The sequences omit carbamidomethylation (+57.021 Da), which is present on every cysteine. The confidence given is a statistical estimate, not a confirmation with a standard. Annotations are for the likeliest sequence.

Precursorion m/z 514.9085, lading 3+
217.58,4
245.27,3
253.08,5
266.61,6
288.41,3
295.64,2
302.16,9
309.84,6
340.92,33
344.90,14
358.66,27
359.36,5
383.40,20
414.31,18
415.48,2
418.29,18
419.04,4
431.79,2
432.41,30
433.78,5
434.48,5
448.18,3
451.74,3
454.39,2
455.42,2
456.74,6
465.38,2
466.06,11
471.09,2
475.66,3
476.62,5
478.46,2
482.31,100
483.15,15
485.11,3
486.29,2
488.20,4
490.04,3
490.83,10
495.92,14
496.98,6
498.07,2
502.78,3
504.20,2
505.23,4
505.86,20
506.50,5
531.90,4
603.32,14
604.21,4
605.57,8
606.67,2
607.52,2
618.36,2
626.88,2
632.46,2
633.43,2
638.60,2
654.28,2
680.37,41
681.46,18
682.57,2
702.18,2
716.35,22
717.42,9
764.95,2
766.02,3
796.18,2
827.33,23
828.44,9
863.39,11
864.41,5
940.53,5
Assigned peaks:
- 454.39: y4
- 680.37: y6
- 340.92: y6 2+
- 827.33: y7
- 414.31: y7 2+
- 940.53: y8
- 266.61: b4 2+
- 603.32: b5
- 302.16: b5 2+
- 716.35: b6
- 358.66: b6 2+
- 863.39: b7
- 432.41: b7 2+
- 418.29: b10 3+
- 217.58: b4-H3PO4 2+
- 505.23: b5-H3PO4
- 253.08: b5-H3PO4 2+
- 618.36: b6-H3PO4
- 309.84: b6-H3PO4 2+
- 383.40: b7-H3PO4 2+
- 482.31: precursor-H3PO4 3+
- 604.21: b5 isotope
- 681.46: y6 isotope
- 717.42: b6 isotope
- 828.44: y7 isotope
- 864.41: b7 isotope
Candidate: RAS[Phospho]HALFPEYSGK [very strong]
Error: +0.6 ppm | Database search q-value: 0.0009 | Source protein: MKIAA0670 protein (Acin1, Q80TU6) | Position in protein: 499-511 | Observed mass: 1541.704 Da

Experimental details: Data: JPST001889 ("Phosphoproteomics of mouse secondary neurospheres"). Sample from Mus musculus. Digestion of the proteins employed trypsin. These spectra were measured on LTQ Orbitrap. Fragment m/z values are accurate only to about 0.5.